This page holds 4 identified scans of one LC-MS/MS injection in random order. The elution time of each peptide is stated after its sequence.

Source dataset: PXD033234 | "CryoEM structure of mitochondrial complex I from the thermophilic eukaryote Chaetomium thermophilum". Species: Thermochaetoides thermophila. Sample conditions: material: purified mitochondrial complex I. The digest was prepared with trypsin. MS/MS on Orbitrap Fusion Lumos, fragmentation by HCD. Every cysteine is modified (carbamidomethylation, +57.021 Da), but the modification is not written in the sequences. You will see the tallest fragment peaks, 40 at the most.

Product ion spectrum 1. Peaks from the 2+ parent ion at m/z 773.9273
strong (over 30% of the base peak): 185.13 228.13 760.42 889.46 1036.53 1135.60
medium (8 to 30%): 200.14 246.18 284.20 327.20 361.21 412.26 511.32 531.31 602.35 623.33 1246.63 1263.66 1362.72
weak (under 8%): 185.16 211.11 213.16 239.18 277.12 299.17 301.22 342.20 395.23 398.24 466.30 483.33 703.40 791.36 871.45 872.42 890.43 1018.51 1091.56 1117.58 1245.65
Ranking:
* AIVQVFEGTAGIDVK - 99%
Annotation:
mz,ion
185.13,b2
185.16,internal IV-CO
200.14,internal VQ-CO
213.16,internal IV
228.13,internal VQ
246.18,y2
277.12,internal FE
284.20,b3
327.20,internal VQV
361.21,y3
395.23,b4-NH3
412.26,b4
483.33,a5
511.32,b5
531.31,y5
602.35,y6
623.33,y12-H2O^2
703.40,y7
760.42,y8
871.45,y9-H2O
889.46,y9
1018.51,y10-H2O
1036.53,y10
1117.58,y11-H2O
1135.60,y11
1245.65,y12-H2O
1246.63,y12-NH3
1263.66,y12
1362.72,y13
RT: 43.5 min

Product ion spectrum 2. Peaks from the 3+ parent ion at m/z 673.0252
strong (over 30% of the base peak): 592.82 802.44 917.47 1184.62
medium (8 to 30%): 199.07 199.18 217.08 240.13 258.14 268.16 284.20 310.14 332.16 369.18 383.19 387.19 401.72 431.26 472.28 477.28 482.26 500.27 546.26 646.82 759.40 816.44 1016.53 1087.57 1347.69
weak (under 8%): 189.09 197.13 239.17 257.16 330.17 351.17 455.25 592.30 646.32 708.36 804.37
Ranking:
* GISELGIYPAVDPLDSKSR - 99%
Annotation:
mz,ion
189.09,internal SE-CO
199.07,internal SE-H2O
217.08,internal SE
240.13,b3-H2O
258.14,b3
268.16,internal PAV
284.20,internal LGI
330.17,internal ISE
332.16,internal YPA
369.18,b4-H2O
383.19,internal PAVD
387.19,b4
401.72,y7^2
472.28,a5
477.28,y4
482.26,b5-H2O
500.27,b5
592.30,y5
592.82,y11^2
759.40,y14^2
802.44,y7
917.47,y8
1016.53,y9
1087.57,y10
1184.62,y11
1347.69,y12
RT: 42.8 min

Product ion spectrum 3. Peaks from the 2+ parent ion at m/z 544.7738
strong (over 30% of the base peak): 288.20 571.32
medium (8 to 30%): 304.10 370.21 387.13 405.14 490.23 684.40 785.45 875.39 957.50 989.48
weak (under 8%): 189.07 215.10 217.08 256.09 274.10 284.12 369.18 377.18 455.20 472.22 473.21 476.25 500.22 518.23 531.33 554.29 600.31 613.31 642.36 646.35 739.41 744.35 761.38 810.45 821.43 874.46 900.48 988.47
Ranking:
* MGDTIPADIR - 99%
Annotation:
mz,ion
189.07,b2
217.08,internal DT
256.09,internal GDT-H2O
274.10,internal GDT
284.12,internal PAD
288.20,y2
304.10,b3
387.13,b4-H2O
405.14,b4
490.23,a5
500.22,b5-H2O
518.23,b5
554.29,y5-NH3
571.32,y5
684.40,y6
785.45,y7
900.48,y8
957.50,y9
Further peaks fit a co-eluting peptide: VDLDDGVTVR/2 at m/z 544.78, with b2 215.10, y5 531.33, y6 646.35, y7 761.38, y8 874.46
RT: 32.9 min

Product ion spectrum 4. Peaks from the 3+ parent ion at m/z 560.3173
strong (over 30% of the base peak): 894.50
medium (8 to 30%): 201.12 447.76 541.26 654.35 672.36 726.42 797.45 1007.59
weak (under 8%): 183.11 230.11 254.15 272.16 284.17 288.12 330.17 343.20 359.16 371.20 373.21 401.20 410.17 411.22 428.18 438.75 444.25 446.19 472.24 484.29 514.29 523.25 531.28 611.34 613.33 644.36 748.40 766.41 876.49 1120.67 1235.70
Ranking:
* ISAATDIIPALEISHK - 99%
Annotation:
mz,ion
183.11,b2-H2O
201.12,b2
230.11,internal SAA
254.15,b3-H2O
272.16,b3
284.17,y2
288.12,internal ATD
330.17,internal TDI
343.20,b4
359.16,internal AATD
371.20,y3
401.20,internal ATDI
411.22,internal PALE
438.75,y8-H2O^2
444.25,b5
447.76,y8^2
484.29,y4
541.26,b6-H2O
611.34,internal PALEIS
613.33,y5
644.36,a7
654.35,b7-H2O
672.36,b7
726.42,y6
797.45,y7
876.49,y8-H2O
894.50,y8
1007.59,y9
1120.67,y10
1235.70,y11
RT: 42.2 min